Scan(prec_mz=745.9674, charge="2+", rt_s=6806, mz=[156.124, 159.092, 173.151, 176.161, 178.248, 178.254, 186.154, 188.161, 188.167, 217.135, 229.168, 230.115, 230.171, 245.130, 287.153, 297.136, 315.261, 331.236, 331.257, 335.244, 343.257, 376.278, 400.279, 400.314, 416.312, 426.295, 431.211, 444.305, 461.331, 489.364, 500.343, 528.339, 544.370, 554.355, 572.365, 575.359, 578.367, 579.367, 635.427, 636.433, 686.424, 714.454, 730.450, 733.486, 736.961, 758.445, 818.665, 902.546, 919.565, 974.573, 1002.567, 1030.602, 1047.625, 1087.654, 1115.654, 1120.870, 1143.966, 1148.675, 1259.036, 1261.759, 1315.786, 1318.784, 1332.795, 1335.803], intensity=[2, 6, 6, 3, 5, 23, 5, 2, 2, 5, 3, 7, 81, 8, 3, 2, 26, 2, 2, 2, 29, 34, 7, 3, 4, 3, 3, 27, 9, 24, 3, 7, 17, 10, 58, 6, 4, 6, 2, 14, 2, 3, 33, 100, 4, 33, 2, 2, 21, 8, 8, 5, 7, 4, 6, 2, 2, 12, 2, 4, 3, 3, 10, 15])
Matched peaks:
376.278,y_1 +K(+229.16)
489.364,y_2 +L
636.433,y_3 +F
733.486,y_4 +P
919.565,y_5 +W
1047.625,y_6 +Q
1148.675,y_7 +T
343.257,b_1 +(+229.16)-L
444.305,b_2 +T
572.365,b_3 +Q
758.445,b_4 +W
1002.567,b_6 +PF
1115.654,b_7 +L
902.546,y_5-NH3
1030.602,y_6-NH3
426.295,b_2-H2O
554.355,b_3-H2O
315.261,a_1
416.312,a_2
544.370,a_3
730.450,a_4
974.573,a_6
1087.654,a_7
736.961,p-H2O^2
217.135,int. PF-CO
230.115,int. TQ
245.130,int. PF
431.211,int. WPF
159.092,imm(W)
230.171,whole tag
ID: (+229.16)-LTQWPFLK(+229.16) [confident]
Chemical formula: C68[13C]8H117N13[15N]2O15 | Monoisotopic mass: 1489.9063 Da | Intensity explained: 79% | Bonds covered: 7 of 7 | Protein: nitrite reductase (cytochrome; ammonia-forming) (Dhaf_4234, B8FUH1) | Order not shown by the fragments: none

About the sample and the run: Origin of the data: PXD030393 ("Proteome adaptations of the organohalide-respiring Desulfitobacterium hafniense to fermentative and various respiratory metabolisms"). The sample analysed here came from Desulfitobacterium hafniense DCB-2. Digestion enzyme: trypsin. Fragmentation was carried out by HCD, with Orbitrap Fusion Lumos as the instrument.